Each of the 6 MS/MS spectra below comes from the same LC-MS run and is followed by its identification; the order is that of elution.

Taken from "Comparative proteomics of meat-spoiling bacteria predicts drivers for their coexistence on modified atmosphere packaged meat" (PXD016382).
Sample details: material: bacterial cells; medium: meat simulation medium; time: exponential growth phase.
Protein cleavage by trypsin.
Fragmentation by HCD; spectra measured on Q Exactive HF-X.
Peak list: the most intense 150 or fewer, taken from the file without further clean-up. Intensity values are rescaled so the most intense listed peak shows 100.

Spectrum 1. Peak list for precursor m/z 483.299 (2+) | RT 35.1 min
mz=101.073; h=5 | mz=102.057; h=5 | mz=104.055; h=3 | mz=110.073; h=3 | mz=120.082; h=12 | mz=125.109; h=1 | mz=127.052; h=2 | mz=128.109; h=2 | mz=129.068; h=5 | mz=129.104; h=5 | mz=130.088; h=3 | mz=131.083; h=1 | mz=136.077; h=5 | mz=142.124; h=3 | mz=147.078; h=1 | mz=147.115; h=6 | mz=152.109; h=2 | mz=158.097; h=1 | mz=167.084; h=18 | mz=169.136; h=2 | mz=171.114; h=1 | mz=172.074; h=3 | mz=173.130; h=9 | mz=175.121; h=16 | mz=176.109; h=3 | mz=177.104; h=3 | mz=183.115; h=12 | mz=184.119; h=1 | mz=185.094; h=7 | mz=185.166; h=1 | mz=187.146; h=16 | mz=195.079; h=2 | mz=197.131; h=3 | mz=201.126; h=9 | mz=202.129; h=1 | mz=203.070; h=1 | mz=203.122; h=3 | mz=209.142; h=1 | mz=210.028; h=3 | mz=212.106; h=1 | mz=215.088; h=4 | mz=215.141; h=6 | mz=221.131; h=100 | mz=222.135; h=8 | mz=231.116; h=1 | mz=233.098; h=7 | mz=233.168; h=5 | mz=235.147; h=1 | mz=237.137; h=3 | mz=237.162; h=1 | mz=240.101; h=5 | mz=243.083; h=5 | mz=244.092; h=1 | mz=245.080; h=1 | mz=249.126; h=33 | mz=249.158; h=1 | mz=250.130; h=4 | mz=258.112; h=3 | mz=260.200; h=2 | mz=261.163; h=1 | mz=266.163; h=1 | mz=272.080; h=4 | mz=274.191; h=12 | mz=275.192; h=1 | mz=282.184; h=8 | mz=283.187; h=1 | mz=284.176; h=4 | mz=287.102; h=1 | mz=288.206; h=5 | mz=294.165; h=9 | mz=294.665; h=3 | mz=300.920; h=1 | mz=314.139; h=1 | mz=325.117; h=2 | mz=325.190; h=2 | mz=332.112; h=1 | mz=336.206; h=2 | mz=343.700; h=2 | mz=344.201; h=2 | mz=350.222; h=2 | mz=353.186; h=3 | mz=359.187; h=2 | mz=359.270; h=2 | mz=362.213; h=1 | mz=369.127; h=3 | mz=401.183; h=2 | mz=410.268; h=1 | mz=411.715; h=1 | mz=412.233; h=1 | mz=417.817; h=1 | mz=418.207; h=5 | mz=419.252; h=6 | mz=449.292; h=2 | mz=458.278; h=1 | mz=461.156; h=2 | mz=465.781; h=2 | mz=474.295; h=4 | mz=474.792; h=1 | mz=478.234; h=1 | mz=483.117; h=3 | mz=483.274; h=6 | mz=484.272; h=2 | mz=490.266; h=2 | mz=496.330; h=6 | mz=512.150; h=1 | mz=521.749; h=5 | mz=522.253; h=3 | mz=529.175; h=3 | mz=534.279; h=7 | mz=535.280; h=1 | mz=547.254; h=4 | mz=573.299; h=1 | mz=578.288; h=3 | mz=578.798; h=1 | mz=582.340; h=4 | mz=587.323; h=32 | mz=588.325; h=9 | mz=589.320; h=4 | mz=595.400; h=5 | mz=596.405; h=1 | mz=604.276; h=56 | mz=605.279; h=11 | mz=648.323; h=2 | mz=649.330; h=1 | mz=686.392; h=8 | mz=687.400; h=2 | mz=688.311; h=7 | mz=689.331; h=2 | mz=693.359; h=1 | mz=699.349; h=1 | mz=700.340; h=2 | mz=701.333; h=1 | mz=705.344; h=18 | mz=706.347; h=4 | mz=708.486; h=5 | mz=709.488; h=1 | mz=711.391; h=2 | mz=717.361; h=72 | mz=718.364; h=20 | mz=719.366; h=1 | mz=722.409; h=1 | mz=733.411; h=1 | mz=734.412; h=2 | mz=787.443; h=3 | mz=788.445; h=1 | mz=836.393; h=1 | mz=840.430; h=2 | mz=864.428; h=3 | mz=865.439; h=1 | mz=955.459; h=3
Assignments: 147.115 [y1], 260.200 [y2], 359.270 [y3], 496.330 [y4], 595.400 [y5], 708.486 [y6], 258.112 [b2], 129.104 [y1-H2O], 130.088 [y1-NH3], 410.268 [y7-NH3^2], 240.101 [b2-H2O], 353.186 [b3-H2O], 589.320 [b5-H2O], 102.057 [a1], 474.295 [prec-H2O^2], 101.073 [Imm-Q], 110.073 [Imm-H], 474.792 [prec-H2O^2+i], 596.405 [y5+i], 709.488 [y6+i]
Sequence: EQIVHVLK - very likely, 90%
Explained intensity: 9% | Bonds covered: 6 of 7 | Order taken from the database: E1-Q2
Another precursor seems to contribute: TFLGENER, charge 2, m/z 483.24; its peaks: 175.121 [y1], 249.126 [b2], 362.213 [b3], 418.207 [y3], 547.254 [y4], 604.276 [y5], 717.361 [y6], 864.428 [y7]

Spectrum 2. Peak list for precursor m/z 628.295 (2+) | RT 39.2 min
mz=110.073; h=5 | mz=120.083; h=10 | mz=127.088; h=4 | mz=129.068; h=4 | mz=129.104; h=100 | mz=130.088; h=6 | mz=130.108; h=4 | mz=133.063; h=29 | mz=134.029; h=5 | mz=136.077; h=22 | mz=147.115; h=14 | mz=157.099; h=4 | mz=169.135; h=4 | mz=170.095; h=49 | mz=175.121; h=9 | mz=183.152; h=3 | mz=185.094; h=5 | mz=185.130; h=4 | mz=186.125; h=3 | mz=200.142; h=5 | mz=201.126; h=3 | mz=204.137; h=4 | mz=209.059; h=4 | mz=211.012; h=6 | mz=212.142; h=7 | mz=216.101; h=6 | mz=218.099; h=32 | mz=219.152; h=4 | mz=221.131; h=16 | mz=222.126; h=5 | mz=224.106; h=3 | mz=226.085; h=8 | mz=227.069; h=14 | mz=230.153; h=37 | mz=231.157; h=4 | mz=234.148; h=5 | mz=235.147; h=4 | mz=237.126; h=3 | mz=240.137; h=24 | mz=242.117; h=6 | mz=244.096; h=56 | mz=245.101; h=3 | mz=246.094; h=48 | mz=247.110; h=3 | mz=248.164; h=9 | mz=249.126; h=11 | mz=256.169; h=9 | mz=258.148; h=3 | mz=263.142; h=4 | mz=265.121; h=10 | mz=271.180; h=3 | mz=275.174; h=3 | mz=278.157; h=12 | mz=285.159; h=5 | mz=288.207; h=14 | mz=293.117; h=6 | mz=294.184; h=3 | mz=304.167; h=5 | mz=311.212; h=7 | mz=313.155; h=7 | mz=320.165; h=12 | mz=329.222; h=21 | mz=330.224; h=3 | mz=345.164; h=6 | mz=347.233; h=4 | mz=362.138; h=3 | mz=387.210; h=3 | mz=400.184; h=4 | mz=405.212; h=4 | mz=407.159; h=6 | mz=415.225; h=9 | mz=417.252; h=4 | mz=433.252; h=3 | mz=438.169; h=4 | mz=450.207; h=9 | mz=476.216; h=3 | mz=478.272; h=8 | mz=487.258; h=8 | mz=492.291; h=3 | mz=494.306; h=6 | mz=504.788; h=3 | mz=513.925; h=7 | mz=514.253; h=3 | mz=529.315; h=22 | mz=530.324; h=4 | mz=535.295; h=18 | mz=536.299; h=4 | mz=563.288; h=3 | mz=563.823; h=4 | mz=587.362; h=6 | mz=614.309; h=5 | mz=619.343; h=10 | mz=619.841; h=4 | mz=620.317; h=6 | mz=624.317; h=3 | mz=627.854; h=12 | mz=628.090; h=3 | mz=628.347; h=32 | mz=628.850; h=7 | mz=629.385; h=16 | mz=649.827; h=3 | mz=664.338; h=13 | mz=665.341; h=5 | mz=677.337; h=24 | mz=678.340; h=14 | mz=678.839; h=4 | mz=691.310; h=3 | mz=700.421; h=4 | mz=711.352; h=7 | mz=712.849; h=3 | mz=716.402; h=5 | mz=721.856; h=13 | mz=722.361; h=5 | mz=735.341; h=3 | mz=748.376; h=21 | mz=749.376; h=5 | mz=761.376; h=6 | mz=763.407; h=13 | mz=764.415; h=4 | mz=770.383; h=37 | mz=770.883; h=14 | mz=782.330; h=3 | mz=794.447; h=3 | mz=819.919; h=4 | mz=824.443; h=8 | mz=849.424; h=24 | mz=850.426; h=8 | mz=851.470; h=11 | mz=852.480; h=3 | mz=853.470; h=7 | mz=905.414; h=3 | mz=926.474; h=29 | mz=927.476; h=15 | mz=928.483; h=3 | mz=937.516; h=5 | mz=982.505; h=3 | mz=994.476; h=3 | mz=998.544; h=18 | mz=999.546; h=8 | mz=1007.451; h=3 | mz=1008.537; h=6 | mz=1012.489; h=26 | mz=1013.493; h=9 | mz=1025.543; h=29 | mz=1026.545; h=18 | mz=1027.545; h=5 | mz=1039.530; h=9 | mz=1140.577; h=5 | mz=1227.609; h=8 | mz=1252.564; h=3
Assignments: 147.115 [y1], 278.157 [y2], 450.207 [y4], 563.288 [y5], 620.317 [y6], 677.337 [y7], 748.376 [y8], 849.424 [y9], 1012.489 [y10], 244.096 [b2], 407.159 [b3], 129.104 [y1-H2O], 130.088 [y1-NH3], 994.476 [y10-H2O], 226.085 [b2-H2O], 227.069 [b2-NH3], 216.101 [a2], 285.159 [internal-GGLG], 136.077 [Imm-Y], 130.108 [y1-H2O+i], 245.101 [b2+i], 678.340 [y7+i], 749.376 [y8+i], 850.426 [y9+i], 1013.493 [y10+i]
Sequence: DQYTAGGLGDMK - near certain, 99%
Explained intensity: 28% | Bonds covered: 9 of 11 | Order taken from the database: D1-Q2, G9-D10
Another precursor seems to contribute: TKVYVEGPFSK, charge 2, m/z 627.85; its peaks: 230.153 [b2], 234.148 [y2], 329.222 [b3], 478.272 [y4], 492.291 [b4], 535.295 [y5], 664.338 [y6], 763.407 [y7], 926.474 [y8], 1025.543 [y9]

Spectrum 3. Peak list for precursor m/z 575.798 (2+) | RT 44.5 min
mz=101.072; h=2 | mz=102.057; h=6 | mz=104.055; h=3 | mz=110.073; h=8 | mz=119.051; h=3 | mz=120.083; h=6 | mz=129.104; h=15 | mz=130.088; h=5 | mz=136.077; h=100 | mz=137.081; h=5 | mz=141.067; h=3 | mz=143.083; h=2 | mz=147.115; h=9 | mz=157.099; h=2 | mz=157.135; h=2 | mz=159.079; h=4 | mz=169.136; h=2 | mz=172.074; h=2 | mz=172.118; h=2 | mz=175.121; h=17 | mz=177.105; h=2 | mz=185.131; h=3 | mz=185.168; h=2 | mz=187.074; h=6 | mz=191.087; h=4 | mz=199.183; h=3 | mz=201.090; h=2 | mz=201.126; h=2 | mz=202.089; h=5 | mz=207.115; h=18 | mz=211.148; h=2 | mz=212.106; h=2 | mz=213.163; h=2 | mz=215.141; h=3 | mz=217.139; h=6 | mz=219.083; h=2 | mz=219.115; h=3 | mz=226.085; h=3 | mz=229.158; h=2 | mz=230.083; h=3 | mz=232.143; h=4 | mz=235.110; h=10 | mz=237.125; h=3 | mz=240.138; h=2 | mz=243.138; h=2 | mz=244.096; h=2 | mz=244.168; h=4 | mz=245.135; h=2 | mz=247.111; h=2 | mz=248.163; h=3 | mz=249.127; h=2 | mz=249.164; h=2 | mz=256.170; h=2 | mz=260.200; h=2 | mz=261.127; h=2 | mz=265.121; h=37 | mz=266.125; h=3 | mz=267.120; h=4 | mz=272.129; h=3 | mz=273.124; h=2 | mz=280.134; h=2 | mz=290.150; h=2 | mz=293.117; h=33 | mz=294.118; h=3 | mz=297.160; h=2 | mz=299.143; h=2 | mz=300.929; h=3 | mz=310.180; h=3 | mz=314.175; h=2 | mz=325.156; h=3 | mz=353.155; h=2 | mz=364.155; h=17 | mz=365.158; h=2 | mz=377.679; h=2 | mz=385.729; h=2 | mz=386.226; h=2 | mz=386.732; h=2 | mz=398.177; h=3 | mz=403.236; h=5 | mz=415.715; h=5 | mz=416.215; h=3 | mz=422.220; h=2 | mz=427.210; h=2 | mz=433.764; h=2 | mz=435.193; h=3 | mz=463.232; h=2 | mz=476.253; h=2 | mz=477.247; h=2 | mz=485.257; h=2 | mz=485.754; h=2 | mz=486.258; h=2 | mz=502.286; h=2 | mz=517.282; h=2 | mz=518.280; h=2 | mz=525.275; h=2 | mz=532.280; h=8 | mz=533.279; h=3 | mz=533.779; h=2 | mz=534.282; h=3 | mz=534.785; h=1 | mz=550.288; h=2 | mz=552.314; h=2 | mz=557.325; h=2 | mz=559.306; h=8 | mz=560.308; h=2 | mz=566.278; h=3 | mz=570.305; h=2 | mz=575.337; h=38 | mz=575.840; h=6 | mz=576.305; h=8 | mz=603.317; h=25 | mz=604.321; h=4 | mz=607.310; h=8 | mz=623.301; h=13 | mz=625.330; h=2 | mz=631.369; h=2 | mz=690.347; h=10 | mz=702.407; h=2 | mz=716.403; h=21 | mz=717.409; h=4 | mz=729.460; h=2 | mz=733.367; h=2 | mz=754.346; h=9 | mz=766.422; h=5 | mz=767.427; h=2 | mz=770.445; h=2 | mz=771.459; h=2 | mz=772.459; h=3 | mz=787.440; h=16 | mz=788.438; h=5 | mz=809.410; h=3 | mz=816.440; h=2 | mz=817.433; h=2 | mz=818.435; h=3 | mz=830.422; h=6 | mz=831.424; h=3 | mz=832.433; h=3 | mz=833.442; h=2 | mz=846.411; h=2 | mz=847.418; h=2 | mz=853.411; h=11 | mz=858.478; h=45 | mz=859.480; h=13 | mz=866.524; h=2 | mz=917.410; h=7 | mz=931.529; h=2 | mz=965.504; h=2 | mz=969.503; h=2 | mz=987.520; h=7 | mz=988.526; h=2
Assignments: 175.121 [y1], 290.150 [y2], 403.236 [y3], 532.280 [y4], 603.317 [y5], 716.403 [y6], 787.440 [y7], 858.478 [y8], 987.520 [y9], 293.117 [b2], 364.155 [b3], 435.193 [b4], 273.124 [y2-NH3], 969.503 [y9-H2O], 485.257 [y9-H2O^2], 485.754 [y9-NH3^2], 265.121 [a2], 143.083 [internal-AA], 157.135 [internal-AL-CO], 185.131 [internal-AL], 201.090 [internal-EA], 215.141 [internal-EL-CO], 243.138 [internal-EL], 256.170 [internal-AAL], 272.129 [internal-EAA], 314.175 [internal-LAE], 102.057 [Imm-E], 136.077 [Imm-Y], 137.081 [Imm-Y+i], 266.125 [a2+i], 294.118 [b2+i], 365.158 [b3+i], 486.258 [y9-NH3^2+i], 533.279 [y4+i], 604.321 [y5+i], 717.409 [y6+i], 788.438 [y7+i], 859.480 [y8+i], 988.526 [y9+i]
Sequence: YEAALAELDR - near certain, 99%
Explained intensity: 49% | Bonds covered: 9 of 9 | Order taken from the database: none

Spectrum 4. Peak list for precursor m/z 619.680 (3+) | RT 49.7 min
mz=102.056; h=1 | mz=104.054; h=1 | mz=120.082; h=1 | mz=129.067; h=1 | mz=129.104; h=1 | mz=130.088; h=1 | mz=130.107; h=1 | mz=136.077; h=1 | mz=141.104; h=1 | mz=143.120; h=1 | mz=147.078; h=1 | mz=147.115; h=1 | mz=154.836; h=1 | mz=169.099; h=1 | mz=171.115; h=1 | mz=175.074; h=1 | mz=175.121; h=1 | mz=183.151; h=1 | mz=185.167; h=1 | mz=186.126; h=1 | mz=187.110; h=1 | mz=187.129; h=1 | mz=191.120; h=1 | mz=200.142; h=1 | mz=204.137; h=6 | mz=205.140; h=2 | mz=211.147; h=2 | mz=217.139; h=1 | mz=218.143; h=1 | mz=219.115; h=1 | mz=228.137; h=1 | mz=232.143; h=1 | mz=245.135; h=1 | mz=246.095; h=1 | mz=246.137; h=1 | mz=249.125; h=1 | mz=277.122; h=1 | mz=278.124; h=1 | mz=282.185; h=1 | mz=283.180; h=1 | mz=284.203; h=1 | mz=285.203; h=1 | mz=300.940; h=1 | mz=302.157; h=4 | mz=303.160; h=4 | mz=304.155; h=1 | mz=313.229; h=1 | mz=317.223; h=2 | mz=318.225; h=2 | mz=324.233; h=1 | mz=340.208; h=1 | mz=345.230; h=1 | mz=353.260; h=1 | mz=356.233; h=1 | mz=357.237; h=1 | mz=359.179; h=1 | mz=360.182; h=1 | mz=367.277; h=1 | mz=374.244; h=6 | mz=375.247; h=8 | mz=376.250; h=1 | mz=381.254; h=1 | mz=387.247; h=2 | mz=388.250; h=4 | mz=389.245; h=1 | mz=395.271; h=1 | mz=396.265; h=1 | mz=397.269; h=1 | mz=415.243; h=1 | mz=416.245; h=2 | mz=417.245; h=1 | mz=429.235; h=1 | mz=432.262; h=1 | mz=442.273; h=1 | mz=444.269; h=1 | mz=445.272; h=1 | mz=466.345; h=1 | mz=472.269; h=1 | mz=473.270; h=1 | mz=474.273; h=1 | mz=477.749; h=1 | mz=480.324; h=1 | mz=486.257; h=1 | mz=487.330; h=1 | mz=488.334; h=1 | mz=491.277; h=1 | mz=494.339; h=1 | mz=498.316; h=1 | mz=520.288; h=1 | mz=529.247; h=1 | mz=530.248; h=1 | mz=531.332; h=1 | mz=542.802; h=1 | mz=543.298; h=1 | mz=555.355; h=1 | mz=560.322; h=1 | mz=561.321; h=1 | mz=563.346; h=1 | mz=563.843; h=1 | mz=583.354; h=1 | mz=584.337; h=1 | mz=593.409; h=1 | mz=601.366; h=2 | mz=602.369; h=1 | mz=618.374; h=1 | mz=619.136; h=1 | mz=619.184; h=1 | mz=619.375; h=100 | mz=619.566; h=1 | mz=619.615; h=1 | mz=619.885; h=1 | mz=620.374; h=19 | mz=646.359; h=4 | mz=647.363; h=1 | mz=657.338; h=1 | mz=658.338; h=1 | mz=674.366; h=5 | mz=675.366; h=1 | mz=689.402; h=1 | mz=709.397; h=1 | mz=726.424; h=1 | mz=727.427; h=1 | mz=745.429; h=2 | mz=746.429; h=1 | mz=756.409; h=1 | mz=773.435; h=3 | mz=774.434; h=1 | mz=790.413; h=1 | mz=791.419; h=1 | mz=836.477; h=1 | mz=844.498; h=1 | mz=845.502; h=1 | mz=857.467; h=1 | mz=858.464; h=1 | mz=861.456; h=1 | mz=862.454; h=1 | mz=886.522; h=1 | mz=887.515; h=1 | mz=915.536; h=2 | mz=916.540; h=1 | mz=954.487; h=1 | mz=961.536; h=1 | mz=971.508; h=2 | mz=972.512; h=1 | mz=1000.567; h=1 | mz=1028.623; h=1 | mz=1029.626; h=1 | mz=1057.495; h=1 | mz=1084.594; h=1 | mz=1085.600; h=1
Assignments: 175.121 [y1], 232.143 [y2], 345.230 [y3], 560.322 [y5], 674.366 [y6], 773.435 [y7], 886.522 [y8], 1000.567 [y9], 200.142 [b2], 313.229 [b3], 442.273 [b4], 555.355 [b5], 726.424 [b7], 857.467 [b8], 429.235 [b8^2], 971.508 [b9], 486.257 [b9^2], 1084.594 [b10], 542.802 [b10^2], 657.338 [y6-NH3], 756.409 [y7-NH3], 709.397 [b7-NH3], 954.487 [b9-NH3], 477.749 [b9-NH3^2], 102.056 [Imm-E], 104.054 [Imm-M], 561.321 [y5+i], 658.338 [y6-NH3+i], 675.366 [y6+i], 727.427 [b7+i], 774.434 [y7+i], 858.464 [b8+i], 972.512 [b9+i], 1085.600 [b10+i]
Sequence: KALELGNMNIVNSQLGR - near certain, 98%
Explained intensity: 10% | Bonds covered: 13 of 16 | Order taken from the database: K1-A2, G6-N7, S13-Q14

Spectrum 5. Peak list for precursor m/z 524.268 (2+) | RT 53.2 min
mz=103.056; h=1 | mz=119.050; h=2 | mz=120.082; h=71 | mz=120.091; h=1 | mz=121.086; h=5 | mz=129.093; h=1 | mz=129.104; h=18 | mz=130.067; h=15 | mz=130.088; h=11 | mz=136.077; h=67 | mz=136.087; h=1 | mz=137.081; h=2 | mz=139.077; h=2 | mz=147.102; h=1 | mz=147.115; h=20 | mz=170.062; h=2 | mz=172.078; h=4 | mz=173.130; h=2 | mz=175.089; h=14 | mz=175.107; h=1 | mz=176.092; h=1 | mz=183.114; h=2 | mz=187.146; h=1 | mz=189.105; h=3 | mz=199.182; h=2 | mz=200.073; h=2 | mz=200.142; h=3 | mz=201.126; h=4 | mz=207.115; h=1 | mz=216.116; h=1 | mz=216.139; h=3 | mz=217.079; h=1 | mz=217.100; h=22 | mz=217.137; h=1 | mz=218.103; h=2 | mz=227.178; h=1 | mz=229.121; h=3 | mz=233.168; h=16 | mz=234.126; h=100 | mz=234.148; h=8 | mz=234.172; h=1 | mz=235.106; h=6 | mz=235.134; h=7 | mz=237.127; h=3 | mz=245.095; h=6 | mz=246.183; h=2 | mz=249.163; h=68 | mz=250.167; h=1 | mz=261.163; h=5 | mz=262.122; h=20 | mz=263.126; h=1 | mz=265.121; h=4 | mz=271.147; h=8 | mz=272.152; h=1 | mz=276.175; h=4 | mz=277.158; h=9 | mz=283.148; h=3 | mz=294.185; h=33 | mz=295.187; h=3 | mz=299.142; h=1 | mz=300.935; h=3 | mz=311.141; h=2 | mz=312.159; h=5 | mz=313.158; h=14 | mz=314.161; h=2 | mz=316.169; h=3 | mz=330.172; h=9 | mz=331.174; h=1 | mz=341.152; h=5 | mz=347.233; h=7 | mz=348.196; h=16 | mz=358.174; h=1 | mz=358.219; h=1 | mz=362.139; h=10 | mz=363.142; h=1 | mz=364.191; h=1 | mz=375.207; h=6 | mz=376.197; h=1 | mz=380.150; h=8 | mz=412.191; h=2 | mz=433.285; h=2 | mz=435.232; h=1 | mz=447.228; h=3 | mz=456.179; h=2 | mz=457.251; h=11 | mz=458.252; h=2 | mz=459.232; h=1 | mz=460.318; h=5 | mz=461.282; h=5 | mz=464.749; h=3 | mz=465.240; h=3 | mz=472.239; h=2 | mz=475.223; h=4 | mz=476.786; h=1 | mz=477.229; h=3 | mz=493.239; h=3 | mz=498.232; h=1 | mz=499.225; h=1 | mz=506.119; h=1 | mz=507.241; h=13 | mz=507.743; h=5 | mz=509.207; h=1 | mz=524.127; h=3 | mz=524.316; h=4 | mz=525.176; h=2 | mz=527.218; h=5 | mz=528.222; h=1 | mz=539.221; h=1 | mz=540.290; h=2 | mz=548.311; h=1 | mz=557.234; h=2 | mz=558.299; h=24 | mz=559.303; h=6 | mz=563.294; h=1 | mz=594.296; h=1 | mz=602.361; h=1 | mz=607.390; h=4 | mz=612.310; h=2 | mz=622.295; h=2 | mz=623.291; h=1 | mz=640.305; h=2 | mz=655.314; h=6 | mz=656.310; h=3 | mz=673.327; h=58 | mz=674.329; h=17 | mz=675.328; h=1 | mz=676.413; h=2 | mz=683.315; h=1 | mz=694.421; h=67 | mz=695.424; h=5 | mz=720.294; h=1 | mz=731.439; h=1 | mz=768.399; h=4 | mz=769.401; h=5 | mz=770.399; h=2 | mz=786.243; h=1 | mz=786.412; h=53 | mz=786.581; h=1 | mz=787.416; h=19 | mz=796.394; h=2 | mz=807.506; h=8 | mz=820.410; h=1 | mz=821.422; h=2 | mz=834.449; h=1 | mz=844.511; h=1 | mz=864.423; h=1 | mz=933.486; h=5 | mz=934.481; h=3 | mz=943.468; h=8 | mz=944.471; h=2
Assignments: 147.115 [y1], 294.185 [y2], 457.251 [y3], 558.299 [y4], 673.327 [y5], 786.412 [y6], 933.486 [y7], 262.122 [b2], 375.207 [b3], 129.104 [y1-H2O], 130.088 [y1-NH3], 276.175 [y2-H2O], 277.158 [y2-NH3], 540.290 [y4-H2O], 655.314 [y5-H2O], 768.399 [y6-H2O], 245.095 [b2-NH3], 234.126 [a2], 201.126 [internal-ID-CO], 229.121 [internal-ID], 233.168 [internal-FI-CO], 237.127 [internal-TY-CO], 261.163 [internal-FI], 265.121 [internal-TY], 283.148 [internal-YF-CO], 311.141 [internal-YF], 312.159 [internal-IDT-H2O], 330.172 [internal-IDT], 362.139 [internal-DTY-H2O], 380.150 [internal-DTY], 412.191 [internal-TYF], 493.239 [internal-IDTY], 527.218 [internal-DTYF], 120.082 [Imm-F], 136.077 [Imm-Y], 121.086 [Imm-F+i], 137.081 [Imm-Y+i], 234.172 [internal-FI-CO+i], 263.126 [b2+i], 295.187 [y2+i], 331.174 [internal-IDT+i], 363.142 [internal-DTY-H2O+i], 458.252 [y3+i], 528.222 [internal-DTYF+i], 559.303 [y4+i], 674.329 [y5+i], 675.328 [y5+2i], 787.416 [y6+i], 934.481 [y7+i]
Sequence: NFIDTYFK - near certain, 99%
Explained intensity: 60% | Bonds covered: 7 of 7 | Order taken from the database: none

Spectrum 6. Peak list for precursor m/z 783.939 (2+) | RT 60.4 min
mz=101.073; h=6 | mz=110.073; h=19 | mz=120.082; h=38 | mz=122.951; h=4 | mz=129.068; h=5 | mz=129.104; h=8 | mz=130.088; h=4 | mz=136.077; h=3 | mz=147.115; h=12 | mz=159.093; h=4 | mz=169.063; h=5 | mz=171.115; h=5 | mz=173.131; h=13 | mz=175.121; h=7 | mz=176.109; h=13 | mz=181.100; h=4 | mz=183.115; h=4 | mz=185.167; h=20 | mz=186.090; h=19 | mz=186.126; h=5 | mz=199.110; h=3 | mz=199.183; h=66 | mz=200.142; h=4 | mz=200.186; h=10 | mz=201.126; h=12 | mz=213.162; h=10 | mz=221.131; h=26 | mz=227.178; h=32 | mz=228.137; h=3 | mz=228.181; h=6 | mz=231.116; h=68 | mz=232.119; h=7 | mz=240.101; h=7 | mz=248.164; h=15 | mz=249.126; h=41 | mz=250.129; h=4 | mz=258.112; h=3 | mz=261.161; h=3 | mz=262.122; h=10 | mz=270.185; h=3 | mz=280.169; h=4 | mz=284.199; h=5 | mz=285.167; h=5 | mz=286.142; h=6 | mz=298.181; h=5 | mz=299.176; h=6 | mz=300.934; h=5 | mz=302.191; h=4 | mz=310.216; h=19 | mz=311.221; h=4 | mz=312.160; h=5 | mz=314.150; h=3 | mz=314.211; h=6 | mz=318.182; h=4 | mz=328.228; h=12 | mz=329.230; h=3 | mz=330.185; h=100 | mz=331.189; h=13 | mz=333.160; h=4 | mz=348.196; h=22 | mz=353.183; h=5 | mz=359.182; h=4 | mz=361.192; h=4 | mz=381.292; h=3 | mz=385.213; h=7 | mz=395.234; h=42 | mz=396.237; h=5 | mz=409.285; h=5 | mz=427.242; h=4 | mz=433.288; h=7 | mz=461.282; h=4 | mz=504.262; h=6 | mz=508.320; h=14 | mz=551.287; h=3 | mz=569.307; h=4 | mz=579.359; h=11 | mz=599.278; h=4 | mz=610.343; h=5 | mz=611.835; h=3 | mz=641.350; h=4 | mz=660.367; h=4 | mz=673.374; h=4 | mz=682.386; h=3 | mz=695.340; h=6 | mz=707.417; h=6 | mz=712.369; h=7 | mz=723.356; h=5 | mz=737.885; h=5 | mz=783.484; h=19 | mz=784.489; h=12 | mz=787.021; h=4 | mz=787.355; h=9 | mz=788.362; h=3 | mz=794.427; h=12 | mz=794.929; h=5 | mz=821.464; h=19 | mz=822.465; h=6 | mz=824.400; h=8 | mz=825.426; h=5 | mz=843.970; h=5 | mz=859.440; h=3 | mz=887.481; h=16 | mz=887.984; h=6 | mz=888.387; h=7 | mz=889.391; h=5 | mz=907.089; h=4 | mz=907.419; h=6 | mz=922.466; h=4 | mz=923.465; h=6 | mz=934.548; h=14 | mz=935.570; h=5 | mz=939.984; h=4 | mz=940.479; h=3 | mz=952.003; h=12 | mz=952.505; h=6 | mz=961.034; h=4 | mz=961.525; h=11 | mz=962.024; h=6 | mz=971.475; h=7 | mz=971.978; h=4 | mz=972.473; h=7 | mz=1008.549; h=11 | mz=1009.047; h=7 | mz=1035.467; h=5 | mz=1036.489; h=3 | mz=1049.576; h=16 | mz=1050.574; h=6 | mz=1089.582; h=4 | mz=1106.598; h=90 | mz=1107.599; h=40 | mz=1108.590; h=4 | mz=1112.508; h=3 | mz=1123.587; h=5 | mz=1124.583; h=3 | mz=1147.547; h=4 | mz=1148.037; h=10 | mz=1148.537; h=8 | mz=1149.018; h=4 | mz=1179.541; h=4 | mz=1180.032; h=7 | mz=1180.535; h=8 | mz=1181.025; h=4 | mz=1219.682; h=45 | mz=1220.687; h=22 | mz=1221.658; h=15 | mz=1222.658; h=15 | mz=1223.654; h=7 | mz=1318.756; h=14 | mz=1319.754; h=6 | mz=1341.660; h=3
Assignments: 147.115 [y1], 248.164 [y2], 395.234 [y3], 508.320 [y4], 579.359 [y5], 707.417 [y6], 821.464 [y7], 934.548 [y8], 1049.576 [y9], 1106.598 [y10], 1219.682 [y11], 610.343 [y11^2], 1318.756 [y12], 249.126 [b2], 348.196 [b3], 461.282 [b4], 129.104 [y1-H2O], 130.088 [y1-NH3], 231.116 [b2-H2O], 330.185 [b3-H2O], 221.131 [a2], 433.288 [a4], 171.115 [internal-LG], 173.131 [internal-TV-CO], 183.115 [internal-TV-H2O], 185.167 [internal-VL-CO], 200.142 [internal-LN-CO], 201.126 [internal-TV], 213.162 [internal-VL], 228.137 [internal-LN], 270.185 [internal-VLG], 286.142 [internal-LGD], 314.150 [internal-NQA], 314.211 [internal-TVL], 385.213 [internal-VLGD], 101.073 [Imm-Q], 120.082 [Imm-F], 232.119 [b2-H2O+i], 250.129 [b2+i], 331.189 [b3-H2O+i], 396.237 [y3+i], 822.465 [y7+i], 1050.574 [y9+i], 1107.599 [y10+i], 1220.687 [y11+i], 1319.754 [y12+i]
Sequence: FTVLGDLNQAIFTK - near certain, 99%
Explained intensity: 53% | Bonds covered: 12 of 13 | Order taken from the database: F1-T2
Another precursor seems to contribute: LITVPTVSTTIPHDVLGVWGGGK, charge 3, m/z 783.12; its peaks: 227.178 [b2], 261.161 [y3], 318.182 [y4], 328.228 [b3], 504.262 [y5], 1221.658 [y12]